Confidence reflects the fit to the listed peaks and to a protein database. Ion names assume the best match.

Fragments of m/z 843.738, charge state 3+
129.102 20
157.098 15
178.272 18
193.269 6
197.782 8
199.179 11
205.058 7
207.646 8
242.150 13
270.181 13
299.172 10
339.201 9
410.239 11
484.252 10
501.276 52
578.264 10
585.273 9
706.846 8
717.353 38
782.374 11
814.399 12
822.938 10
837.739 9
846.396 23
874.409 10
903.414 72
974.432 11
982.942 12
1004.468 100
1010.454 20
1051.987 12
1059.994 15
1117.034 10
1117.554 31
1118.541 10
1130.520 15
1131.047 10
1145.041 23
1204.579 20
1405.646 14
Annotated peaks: 129.102 is a1, 157.098 is b1, 270.181 is b2, 339.201 is b3-H2O, 410.239 is b4-H2O, 484.252 is y4-NH3, 501.276 is y4, 706.846 is b13 2+, 717.353 is y6, 782.374 is b7, 837.739 is prec-H2O 3+, 846.396 is y7, 874.409 is y16 2+, 903.414 is y8, 974.432 is y18-NH3 2+, 982.942 is y18 2+, 1004.468 is y9, 1117.554 is y10, 1130.520 is y21 2+, 1204.579 is y11, 1405.646 is y13
Peptide matches:
1. (+43.01)-IISAHGC(+57.02)KVDNSSLTGESEPQTR (prob. 90%)
Elemental formula: C102H169N33O40S
Calculated mass: 2528.1925 Da
Share of listed intensity explained: 70%
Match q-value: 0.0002
Protein match: Sodium/potassium-transporting ATPase subunit alpha-3 (Atp1a3, Q6PIC6)
Measured neutral mass: 2528.192 Da

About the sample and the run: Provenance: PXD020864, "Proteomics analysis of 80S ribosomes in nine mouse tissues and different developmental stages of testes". In terms of species, the sample is from Mus musculus. The sample: material: brain; time: adult; extract: 80S ribosome (monosome) proteins. Digest: trypsin. Fragment spectra were generated by HCD and measured on Orbitrap Fusion Lumos.